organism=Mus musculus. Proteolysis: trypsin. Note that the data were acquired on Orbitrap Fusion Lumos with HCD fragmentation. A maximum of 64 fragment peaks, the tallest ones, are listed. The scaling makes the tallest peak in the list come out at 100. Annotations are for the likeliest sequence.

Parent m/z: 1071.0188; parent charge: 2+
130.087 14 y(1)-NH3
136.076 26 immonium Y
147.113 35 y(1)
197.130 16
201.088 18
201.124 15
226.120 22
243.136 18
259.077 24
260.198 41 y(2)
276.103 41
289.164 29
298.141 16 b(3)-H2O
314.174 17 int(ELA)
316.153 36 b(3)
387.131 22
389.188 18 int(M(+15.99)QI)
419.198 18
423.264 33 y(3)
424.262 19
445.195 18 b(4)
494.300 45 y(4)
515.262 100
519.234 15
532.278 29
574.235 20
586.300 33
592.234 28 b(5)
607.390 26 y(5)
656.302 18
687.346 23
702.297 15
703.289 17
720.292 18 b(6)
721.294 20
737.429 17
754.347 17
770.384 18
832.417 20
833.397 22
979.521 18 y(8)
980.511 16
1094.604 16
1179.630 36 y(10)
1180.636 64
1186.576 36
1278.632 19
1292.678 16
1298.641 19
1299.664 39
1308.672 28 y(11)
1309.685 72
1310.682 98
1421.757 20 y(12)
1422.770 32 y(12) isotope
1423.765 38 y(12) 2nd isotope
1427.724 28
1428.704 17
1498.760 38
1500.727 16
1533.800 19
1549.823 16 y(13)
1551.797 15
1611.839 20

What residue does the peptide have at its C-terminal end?
It is lysine (K).

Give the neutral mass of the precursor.
First m/z − 1.00728, then × 2: 2140.023 Da.

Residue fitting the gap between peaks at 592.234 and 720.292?
With a residue mass of 128.059, glutamine (Q) matches the gap of 128.058.

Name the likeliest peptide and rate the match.
SDLEM(+15.99)QIESLNEELAYLK
Probability correct: 0.99
Other possibilities: none

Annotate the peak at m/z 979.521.
Peak at m/z 979.521, assigned y(8): the last 8 residues (NEELAYLK), charge 1+.

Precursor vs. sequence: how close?
The calculated value is m/z 1071.0196, and the resulting error is -0.7 ppm.

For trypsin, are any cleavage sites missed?
None present.

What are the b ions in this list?
b3, b4, b5 and b6.